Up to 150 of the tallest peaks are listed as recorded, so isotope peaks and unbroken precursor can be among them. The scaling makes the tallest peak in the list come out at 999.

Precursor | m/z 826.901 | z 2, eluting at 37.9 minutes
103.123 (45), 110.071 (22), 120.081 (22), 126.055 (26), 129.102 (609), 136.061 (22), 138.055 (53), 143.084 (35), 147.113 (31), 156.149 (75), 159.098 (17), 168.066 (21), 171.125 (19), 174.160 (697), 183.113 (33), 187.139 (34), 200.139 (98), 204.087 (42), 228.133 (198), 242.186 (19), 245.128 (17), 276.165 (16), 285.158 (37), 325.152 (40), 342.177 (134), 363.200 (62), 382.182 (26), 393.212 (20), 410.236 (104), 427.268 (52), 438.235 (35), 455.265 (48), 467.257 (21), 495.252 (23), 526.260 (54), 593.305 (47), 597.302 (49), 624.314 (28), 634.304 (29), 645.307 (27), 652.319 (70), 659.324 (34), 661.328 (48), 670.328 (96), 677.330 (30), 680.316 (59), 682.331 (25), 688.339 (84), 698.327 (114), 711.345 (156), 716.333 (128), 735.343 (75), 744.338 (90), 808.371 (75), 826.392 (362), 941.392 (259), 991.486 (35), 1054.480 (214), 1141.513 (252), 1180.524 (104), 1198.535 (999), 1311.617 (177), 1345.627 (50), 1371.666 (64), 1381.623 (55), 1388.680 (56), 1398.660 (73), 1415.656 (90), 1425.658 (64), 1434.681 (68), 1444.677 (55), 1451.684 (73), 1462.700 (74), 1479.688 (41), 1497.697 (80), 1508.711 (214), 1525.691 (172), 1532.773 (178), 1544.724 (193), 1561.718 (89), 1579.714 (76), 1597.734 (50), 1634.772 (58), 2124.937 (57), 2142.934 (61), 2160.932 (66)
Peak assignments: {"276.165": "y2 +TR", "363.200": "y3 +S", "526.260": "y4 +Y", "597.302": "y5 +A", "711.345": "y6 +N", "941.392": "y8 +DD", "1054.480": "y9 +L", "1141.513": "y10 +S", "1198.535": "y11 +G", "1311.617": "y12 +L", "1425.658": "y13 +N", "228.133": "b3 +GGI", "342.177": "b4 +N", "455.265": "b5 +L", "808.371": "y7-H2O", "1180.524": "y11-H2O", "325.152": "b4-NH3", "438.235": "b5-NH3", "495.252": "b6-NH3", "200.139": "a3", "427.268": "a5", "285.158": "internal GIN"}
Best candidate: GGINLGSLDDNAYSTR [confident]
Molecular formula: C68H109N21O27 | Cleavages seen: 11 of 15 | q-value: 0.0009 | Stretches of unproven order: G1-I3, T15-R16

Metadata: The digesting enzyme was trypsin.